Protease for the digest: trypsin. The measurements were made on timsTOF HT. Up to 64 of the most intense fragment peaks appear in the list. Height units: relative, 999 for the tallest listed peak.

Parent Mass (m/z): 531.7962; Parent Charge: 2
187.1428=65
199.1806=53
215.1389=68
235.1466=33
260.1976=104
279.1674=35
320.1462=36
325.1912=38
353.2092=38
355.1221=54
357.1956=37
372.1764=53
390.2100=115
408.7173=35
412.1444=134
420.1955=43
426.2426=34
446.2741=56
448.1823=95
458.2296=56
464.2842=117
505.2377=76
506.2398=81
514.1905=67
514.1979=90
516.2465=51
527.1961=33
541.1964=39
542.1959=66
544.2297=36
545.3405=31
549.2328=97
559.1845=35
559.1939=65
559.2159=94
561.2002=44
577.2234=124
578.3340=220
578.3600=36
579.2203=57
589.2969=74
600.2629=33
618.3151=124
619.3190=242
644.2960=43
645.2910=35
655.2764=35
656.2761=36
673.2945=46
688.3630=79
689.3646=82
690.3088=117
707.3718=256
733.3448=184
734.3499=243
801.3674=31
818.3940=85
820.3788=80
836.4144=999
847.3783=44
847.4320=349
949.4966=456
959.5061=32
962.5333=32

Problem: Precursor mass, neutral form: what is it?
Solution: First m/z − 1.00728, then × 2: 1061.578 Da.

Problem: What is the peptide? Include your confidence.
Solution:
* ILEENGFIK [very high, 99%]

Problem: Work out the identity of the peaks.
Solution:
199.1806,a2
260.1976,y2
372.1764,internal LEE
446.2741,y4-H2O
448.1823,internal ENGF
464.2842,y4
578.3340,y5
689.3646,y6-H2O
707.3718,y6
818.3940,y7-H2O
836.4144,y7
949.4966,y8

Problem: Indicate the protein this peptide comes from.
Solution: Lipoprotein (Cthe_1555, A3DFQ2), residues 170 to 178.

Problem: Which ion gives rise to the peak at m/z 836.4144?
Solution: m/z 836.4144 is labelled y7, which refers to the last 7 residues (EENGFIK), charge 1+.

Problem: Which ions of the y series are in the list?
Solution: y2, y4, y5, y6, y7 and y8.

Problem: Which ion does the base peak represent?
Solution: m/z 836.4144 is assigned as y7, that is, the last 7 residues (EENGFIK), charge 1+.